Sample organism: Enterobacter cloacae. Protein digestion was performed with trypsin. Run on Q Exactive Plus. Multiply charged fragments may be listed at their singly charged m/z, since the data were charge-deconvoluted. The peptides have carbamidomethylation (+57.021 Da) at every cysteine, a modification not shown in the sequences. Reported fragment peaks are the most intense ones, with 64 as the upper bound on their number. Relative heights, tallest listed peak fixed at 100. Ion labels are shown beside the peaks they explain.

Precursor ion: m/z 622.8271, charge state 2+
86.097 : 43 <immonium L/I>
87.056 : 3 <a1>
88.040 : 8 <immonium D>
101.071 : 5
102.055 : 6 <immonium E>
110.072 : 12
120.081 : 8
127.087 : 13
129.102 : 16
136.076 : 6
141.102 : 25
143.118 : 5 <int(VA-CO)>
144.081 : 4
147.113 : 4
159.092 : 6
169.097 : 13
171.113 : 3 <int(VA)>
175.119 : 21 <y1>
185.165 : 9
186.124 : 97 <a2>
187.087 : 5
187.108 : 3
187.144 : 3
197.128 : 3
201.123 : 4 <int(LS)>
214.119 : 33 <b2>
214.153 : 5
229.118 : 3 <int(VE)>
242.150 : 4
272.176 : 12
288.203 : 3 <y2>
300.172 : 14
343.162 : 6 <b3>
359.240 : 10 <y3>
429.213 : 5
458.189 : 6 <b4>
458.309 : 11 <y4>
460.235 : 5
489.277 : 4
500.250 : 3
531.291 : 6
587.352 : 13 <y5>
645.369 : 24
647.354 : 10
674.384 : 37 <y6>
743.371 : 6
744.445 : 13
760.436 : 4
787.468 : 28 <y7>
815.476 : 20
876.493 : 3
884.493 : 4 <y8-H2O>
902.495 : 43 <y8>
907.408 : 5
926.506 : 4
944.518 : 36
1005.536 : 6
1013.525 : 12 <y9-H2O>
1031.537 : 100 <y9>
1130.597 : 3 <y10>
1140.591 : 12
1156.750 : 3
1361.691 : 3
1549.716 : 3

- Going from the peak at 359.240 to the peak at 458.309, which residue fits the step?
  The peaks are 99.069 apart, matching valine (V) with residue mass 99.068.

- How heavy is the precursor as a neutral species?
  With 1.00728 as the proton mass, (m/z − 1.00728) × 2 = 1243.640 Da.

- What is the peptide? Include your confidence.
  NVEDLSEVALR, probability 0.99

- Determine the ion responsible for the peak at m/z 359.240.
  m/z 359.240 is identified as y3, representing the last 3 residues (ALR), charge 1+.

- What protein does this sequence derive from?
  L-lactate dehydrogenase (lldD, A0AAW6NQL8), residues 38 to 48.

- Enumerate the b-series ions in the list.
  b2, b3 and b4.

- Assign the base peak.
  The identity of the m/z 1031.537 peak is y9: the last 9 residues (EDLSEVALR), charge 1+.